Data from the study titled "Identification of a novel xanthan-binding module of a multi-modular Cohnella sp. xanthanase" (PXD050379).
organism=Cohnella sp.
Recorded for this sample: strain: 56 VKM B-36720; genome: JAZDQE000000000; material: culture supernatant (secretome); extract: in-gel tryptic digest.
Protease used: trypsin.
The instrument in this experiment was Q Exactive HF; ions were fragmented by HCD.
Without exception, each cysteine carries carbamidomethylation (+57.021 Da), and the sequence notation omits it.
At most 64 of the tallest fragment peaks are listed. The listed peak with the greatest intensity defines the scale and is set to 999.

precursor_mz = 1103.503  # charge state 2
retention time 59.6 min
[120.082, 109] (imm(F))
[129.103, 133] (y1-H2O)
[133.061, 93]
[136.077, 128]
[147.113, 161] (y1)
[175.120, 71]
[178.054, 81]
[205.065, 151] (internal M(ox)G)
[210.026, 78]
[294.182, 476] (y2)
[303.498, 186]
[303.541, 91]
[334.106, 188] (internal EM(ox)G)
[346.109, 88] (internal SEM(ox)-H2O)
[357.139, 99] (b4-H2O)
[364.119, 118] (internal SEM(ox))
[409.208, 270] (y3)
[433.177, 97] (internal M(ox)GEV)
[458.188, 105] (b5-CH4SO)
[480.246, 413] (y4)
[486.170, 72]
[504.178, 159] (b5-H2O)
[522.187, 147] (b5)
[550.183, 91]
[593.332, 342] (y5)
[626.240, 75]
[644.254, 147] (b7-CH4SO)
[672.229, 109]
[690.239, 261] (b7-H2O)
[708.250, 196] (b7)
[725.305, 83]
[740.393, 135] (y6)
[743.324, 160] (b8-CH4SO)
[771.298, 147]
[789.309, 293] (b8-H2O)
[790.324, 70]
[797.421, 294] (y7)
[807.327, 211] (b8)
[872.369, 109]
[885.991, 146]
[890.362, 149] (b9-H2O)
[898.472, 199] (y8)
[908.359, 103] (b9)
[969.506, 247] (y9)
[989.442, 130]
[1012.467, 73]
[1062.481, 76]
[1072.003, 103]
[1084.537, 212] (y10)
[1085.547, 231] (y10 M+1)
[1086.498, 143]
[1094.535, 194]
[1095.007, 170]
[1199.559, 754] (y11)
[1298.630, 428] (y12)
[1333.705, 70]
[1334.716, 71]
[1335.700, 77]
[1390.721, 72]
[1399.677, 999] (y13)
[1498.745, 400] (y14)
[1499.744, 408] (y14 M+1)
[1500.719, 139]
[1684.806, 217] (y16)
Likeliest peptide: GTSEM(ox)GEVTVDDATGFLADFK
Certainty: 99%
Modified residues: oxidation on M5
Elemental formula: C94H144N22O37S
Matched intensity: 76%
Cleavages seen: 15 of 20
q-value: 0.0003
From protein: Gfo/Idh/MocA family oxidoreductase (KB449_19400, A0ABT6TK90)
Protein positions: 224-244